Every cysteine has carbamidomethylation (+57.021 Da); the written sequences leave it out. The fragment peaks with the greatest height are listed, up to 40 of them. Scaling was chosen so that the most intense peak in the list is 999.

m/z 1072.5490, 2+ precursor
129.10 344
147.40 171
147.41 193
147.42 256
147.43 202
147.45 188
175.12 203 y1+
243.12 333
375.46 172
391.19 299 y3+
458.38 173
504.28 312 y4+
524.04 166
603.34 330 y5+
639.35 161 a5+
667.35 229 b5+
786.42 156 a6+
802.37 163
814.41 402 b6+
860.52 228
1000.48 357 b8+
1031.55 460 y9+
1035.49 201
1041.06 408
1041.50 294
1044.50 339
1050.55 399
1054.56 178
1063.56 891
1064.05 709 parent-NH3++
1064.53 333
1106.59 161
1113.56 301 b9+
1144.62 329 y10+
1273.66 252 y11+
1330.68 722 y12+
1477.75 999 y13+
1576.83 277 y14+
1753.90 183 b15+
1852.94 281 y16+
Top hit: KYFEVFGEIEEAVVITDR
Assignment confidence: very high
PTMs: none | Elemental formula: C99H150N22O31 | Monoisotopic mass: 2143.0837 Da | Precursor mass error: -0.1 ppm | Intensity explained: 55% | Residues whose order the peaks leave open: K1-Y2, F3-E4, E10-V13, T16-D17

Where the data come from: Recorded for this sample: run type: standard. Fragmentation was carried out by HCD. Material: synthetic peptides.